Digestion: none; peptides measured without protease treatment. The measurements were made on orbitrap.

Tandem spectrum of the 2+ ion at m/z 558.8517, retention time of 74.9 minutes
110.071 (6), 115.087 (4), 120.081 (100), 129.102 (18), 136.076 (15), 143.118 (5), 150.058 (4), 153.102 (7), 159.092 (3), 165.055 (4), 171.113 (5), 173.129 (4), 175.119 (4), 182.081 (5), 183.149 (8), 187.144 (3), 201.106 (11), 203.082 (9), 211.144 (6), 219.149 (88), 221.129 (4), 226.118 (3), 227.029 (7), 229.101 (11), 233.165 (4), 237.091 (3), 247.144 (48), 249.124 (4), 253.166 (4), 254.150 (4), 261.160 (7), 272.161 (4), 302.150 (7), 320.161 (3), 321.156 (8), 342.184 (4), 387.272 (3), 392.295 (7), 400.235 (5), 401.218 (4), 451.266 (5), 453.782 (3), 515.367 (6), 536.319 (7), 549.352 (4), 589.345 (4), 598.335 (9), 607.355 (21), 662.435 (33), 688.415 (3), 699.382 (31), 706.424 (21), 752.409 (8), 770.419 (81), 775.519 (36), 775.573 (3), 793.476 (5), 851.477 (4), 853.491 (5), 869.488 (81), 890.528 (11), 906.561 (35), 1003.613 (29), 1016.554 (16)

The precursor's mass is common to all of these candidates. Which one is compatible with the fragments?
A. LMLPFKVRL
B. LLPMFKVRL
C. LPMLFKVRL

Option C: LPMLFKVRL. In terms of matched b and y ions, the counts are 4 for A, 6 for B and 9 for C.

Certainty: near certain, 99%
Ions assigned: 387.272 y3; 515.367 y4; 662.435 y5; 775.519 y6; 906.561 y7; 453.782 y7(2+); 1003.613 y8; 211.144 b2; 342.184 b3; 183.149 a2; 120.081 Imm-F
Apparently also in the isolation window: VFVATFLRY, 2+, precursor 558.32. Ions: 182.081 y1; 247.144 b2; 451.266 y3; 598.335 y4; 699.382 y5; 770.419 y6; 869.488 y7; 1016.554 y8